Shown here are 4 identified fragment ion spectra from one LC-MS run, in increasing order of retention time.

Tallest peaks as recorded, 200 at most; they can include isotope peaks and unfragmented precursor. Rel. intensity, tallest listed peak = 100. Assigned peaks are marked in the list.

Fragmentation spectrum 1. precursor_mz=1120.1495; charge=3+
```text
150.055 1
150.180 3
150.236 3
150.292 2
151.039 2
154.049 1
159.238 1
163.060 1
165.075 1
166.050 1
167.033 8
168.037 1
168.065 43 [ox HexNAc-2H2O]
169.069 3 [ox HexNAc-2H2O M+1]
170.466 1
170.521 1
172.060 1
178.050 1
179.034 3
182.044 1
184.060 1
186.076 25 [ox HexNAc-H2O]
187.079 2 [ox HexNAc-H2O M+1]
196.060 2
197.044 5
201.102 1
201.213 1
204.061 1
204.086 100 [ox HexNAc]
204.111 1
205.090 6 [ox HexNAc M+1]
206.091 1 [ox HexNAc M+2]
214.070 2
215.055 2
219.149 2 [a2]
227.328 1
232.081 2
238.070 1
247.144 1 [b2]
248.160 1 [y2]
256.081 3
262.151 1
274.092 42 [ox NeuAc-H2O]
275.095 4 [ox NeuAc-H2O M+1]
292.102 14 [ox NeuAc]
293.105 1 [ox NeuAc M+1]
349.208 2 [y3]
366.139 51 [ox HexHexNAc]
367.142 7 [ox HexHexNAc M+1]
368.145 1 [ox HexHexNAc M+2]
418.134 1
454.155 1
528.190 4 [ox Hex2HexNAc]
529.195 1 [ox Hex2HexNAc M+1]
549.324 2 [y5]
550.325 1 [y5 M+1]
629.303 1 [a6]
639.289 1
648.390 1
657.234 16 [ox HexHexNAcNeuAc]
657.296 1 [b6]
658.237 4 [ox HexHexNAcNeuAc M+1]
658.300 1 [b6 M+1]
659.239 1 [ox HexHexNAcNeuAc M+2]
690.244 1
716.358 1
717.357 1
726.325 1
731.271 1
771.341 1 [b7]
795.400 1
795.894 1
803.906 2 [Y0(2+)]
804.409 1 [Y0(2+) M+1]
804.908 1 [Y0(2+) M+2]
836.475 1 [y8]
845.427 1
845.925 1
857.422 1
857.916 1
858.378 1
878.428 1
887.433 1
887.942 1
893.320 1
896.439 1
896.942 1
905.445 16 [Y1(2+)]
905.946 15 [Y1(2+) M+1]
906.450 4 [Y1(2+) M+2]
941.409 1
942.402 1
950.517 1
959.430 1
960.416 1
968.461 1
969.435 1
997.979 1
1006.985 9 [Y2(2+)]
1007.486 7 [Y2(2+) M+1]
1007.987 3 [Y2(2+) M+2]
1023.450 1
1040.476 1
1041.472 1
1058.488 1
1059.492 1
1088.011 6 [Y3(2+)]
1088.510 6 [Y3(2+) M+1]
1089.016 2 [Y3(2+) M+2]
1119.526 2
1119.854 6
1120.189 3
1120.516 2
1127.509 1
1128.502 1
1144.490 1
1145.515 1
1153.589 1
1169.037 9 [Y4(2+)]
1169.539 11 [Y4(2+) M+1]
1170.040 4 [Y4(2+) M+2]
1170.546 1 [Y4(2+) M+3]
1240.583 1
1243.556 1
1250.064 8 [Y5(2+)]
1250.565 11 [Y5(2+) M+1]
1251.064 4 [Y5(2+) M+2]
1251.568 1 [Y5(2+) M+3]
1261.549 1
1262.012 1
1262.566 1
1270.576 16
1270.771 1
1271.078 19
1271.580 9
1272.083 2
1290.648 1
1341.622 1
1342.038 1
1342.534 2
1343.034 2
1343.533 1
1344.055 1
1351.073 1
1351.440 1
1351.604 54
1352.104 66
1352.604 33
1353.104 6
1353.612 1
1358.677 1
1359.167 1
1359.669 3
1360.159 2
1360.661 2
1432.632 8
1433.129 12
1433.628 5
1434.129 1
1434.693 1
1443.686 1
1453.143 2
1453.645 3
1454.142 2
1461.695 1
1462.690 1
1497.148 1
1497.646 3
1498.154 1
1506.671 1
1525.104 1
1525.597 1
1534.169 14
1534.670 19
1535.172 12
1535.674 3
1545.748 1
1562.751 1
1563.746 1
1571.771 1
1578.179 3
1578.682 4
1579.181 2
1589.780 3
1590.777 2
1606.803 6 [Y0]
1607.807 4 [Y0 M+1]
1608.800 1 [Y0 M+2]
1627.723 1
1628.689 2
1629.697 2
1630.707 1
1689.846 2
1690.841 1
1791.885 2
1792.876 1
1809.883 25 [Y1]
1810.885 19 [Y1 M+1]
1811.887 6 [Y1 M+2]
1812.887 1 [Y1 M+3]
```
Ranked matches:
1. FVEGSHN(HexNAc4Hex4NeuAc1)STVSLTTK (probable, 90%)
Mass error: +0.8 ppm
Share of listed intensity explained: 54%
Cleavages seen: 6 of 14
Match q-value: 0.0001

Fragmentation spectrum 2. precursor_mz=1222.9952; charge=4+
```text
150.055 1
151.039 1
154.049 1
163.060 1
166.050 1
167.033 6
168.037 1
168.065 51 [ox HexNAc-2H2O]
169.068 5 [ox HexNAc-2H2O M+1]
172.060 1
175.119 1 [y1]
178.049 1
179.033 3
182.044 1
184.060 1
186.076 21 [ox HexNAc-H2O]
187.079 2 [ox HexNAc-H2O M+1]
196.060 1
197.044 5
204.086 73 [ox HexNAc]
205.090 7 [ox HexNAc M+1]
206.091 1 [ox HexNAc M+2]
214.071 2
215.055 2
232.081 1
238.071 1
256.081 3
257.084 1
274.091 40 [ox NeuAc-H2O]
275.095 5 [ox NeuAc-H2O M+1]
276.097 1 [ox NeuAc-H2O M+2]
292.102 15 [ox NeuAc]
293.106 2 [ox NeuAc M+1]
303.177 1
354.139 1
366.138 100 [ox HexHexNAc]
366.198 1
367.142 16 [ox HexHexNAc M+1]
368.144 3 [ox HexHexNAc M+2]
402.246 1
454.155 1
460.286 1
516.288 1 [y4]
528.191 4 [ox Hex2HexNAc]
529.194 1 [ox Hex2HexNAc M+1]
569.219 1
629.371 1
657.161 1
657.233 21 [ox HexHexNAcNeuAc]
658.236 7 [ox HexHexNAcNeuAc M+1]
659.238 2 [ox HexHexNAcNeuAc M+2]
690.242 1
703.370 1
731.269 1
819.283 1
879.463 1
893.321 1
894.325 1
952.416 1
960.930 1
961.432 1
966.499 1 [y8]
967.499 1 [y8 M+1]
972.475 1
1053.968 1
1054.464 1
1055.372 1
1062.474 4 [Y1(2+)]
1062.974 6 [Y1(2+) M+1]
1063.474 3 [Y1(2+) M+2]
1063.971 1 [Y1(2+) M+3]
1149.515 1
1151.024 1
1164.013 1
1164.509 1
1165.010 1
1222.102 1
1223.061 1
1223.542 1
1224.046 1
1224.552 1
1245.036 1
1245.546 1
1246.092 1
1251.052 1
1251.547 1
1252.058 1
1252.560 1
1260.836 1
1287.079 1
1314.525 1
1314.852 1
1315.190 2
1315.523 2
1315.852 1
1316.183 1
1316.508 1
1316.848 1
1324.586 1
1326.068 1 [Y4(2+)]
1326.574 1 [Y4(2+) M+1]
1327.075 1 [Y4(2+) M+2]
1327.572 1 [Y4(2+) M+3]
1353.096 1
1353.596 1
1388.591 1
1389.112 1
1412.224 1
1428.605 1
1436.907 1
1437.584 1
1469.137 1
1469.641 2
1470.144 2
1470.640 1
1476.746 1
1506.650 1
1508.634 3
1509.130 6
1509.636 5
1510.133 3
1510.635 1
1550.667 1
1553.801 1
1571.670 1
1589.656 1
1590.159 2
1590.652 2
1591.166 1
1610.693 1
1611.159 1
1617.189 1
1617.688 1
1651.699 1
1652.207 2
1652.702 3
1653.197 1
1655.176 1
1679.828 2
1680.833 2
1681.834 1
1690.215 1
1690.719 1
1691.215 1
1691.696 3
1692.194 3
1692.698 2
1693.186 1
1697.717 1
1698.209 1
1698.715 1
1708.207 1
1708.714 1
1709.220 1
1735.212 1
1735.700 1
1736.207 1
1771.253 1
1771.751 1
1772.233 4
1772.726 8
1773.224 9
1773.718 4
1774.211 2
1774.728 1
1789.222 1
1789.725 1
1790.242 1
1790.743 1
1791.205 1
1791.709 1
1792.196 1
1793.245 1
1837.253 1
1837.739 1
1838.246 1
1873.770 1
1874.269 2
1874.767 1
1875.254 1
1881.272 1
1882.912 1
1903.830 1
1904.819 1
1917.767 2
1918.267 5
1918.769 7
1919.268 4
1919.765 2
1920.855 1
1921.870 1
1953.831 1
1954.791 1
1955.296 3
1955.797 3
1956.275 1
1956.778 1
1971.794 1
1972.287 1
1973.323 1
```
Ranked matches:
1. QNQC(cam)FYNSSYLNVQR plus an N-glycan near 2968 Da; its composition is open (probable, 90%)

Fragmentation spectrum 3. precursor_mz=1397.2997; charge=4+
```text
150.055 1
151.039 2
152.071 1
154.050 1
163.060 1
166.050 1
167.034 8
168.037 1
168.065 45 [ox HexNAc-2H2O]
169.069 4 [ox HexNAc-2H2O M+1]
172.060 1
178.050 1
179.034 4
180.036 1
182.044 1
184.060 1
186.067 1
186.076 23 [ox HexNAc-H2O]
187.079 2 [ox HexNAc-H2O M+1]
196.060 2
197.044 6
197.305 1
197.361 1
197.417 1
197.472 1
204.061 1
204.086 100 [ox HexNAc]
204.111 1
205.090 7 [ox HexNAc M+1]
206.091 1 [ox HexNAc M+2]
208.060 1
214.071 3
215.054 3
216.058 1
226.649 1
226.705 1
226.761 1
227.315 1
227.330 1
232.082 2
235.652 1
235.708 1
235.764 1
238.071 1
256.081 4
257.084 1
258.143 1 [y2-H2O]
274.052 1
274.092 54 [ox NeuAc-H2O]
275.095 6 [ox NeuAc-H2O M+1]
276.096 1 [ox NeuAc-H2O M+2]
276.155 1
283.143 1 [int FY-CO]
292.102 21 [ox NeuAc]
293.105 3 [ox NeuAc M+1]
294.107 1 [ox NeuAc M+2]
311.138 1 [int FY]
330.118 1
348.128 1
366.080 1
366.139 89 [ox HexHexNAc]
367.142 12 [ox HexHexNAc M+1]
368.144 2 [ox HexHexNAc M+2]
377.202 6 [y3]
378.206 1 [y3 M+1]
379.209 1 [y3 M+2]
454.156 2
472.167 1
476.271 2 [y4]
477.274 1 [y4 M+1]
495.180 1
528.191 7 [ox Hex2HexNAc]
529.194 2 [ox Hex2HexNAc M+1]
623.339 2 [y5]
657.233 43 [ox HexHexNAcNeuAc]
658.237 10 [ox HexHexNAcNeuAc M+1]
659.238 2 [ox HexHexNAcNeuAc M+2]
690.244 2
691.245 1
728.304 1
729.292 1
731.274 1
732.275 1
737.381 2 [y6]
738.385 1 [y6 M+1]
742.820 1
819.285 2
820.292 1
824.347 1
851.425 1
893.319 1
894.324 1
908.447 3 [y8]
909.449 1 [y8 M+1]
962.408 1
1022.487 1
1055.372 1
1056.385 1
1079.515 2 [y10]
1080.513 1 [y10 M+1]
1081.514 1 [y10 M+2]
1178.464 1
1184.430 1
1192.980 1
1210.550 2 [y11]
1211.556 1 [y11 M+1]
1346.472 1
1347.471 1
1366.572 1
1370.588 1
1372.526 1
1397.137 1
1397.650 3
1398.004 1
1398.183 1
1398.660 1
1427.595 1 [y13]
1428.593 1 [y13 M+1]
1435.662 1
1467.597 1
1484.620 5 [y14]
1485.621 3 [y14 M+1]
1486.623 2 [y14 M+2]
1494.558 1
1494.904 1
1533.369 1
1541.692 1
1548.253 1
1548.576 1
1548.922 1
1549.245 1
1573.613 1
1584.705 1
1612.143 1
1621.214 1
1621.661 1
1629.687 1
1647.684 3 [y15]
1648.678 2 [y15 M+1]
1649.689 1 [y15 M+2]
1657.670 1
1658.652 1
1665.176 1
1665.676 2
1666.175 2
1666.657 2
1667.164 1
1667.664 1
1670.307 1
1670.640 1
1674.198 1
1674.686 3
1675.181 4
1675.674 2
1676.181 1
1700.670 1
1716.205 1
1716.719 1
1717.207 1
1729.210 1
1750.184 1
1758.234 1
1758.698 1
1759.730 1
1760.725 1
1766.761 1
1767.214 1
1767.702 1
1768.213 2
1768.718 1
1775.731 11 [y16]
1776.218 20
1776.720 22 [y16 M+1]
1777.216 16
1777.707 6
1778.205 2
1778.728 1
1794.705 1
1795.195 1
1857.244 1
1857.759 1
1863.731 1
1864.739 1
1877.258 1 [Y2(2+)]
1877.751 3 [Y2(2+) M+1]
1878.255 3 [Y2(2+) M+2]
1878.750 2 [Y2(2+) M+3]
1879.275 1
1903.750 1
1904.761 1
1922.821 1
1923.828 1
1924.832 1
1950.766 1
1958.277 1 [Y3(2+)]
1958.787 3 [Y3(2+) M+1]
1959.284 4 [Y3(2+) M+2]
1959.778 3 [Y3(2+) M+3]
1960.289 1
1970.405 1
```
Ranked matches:
1. YFYN(HexNAc4Hex7NeuAc1)GTSMAC(cam)ETFQYGGC(cam)MGNGNNFVTEK at M+1 (probable, 90%)
Share of listed intensity explained: 75%
Cleavages seen: 11 of 28
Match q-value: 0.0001

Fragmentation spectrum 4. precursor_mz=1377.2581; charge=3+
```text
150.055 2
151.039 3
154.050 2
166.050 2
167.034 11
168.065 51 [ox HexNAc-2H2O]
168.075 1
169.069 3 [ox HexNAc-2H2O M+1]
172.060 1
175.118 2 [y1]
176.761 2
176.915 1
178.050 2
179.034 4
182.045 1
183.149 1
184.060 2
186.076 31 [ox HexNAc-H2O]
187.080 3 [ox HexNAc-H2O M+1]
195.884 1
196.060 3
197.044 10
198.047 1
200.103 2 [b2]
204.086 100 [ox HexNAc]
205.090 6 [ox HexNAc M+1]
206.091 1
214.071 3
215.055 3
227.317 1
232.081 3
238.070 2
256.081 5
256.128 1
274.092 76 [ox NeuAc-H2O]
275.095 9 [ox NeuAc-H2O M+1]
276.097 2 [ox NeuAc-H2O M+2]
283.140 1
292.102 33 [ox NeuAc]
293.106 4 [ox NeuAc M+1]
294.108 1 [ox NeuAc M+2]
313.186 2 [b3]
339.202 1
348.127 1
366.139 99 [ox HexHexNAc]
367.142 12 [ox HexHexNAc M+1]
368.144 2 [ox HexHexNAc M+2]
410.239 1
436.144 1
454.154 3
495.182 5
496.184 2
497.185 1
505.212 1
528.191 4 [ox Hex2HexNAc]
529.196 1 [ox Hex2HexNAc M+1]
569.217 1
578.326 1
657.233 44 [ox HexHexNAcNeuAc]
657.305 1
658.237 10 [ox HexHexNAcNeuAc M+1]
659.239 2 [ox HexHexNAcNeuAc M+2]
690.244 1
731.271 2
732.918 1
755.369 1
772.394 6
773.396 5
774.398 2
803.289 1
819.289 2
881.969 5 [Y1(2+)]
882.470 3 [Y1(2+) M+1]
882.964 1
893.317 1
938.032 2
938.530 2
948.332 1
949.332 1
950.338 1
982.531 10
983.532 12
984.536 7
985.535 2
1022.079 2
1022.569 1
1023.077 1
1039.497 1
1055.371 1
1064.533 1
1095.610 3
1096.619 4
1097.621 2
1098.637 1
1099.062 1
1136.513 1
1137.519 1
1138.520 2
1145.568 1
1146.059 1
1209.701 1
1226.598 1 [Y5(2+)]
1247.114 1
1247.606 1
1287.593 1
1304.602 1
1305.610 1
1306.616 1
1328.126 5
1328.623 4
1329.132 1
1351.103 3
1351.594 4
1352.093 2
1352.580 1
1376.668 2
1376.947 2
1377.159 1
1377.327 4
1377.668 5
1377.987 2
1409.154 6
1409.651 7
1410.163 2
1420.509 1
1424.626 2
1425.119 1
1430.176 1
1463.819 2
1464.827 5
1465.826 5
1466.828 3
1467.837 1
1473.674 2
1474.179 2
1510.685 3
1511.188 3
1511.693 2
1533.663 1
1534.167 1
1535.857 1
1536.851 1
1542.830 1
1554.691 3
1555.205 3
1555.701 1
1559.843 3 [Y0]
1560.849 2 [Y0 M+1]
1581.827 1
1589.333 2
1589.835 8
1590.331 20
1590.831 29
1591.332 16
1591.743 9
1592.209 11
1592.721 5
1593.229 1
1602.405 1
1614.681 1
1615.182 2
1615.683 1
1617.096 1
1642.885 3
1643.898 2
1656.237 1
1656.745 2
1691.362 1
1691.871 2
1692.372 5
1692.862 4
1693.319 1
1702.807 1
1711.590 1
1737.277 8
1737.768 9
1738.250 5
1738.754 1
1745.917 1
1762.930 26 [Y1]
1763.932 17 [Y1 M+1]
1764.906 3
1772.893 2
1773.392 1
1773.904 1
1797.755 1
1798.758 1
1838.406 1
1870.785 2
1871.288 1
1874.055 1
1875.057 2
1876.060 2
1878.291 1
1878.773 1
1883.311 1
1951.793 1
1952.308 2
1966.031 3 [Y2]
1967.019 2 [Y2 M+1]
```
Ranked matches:
1. AQLLQGLGFN(HexNAc5Hex6NeuAc2)LTER (probable, 90%)
Mass error: +0.3 ppm
Share of listed intensity explained: 55%
Cleavages seen: 3 of 13
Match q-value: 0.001

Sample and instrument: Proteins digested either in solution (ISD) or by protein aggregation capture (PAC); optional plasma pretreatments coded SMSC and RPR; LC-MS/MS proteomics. Sample details: material: plasma. Peptides were generated by digestion with trypsin. Fragmentation = HCD.